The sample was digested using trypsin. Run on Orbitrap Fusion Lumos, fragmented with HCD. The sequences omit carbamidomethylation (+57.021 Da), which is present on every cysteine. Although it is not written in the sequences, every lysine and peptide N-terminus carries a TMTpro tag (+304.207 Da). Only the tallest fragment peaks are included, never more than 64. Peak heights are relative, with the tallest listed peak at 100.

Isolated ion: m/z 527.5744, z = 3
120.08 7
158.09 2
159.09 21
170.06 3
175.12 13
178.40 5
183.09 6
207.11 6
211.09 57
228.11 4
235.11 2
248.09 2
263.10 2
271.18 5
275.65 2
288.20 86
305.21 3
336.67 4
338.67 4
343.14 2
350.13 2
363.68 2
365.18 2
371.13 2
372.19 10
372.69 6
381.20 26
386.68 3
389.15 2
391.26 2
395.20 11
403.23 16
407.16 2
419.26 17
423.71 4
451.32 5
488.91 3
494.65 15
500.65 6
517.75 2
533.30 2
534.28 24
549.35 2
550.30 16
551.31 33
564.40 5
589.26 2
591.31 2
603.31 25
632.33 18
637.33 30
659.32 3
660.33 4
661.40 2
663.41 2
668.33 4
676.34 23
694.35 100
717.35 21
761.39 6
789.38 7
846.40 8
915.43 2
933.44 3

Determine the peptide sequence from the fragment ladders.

The neutral mass is 1579.701 Da for the 3+ precursor at m/z 527.5744.

y series, read from the C-terminus, starting from water plus a proton (19.018):
y1 175.12: +156.10 = R
y2 288.20: +113.08 = L/I
y3 403.23: +115.03 = D
y4 550.30: +147.07 = F
y5 637.33: +87.03 = S
y6 694.35: +57.02 = G
Delta (MH+ - last y): 886.36 = a stretch that the mass alone does not identify

b series from the N-terminal end, starting value H+ (1.007):
b1 419.26: +418.25 = N with the terminal +304.21
b2 534.28: +115.02 = D

Between the cleavages of b 534.28 and y 694.35, by the precursor mass: 353.09 = a stretch that the mass alone does not identify

Partial sequence: ND<353.09>GSFDLR. Leu and Ile weigh the same, so both are written L.

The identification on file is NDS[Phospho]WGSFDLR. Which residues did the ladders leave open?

- S[Phospho]W: calculated 353.078, observed 353.09
The peptide's calculated mass is 1579.699 Da.

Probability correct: 0.99
Fragment matches: imm F at 120.08, y1-NH3+ at 158.09, imm W at 159.09, y1+ at 175.12, internal SF-CO at 207.11, internal SF at 235.11, internal FD at 263.10, y2-NH3+ at 271.18, y4++ at 275.65, y2+ at 288.20, tag ion at 305.21, y6-H2O++ at 338.67, internal SFD at 350.13, a1+ at 391.26, y3+ at 403.23, internal GSFD at 407.16, b1+ at 419.26, b2+ at 534.28, y4+ at 550.30, b3-H3PO4+ at 603.31, y5+ at 637.33, y6-H2O+ at 676.34, y6+ at 694.35, b4-H3PO4+ at 789.38, b5-H3PO4+ at 846.40, b6-H3PO4+ at 933.44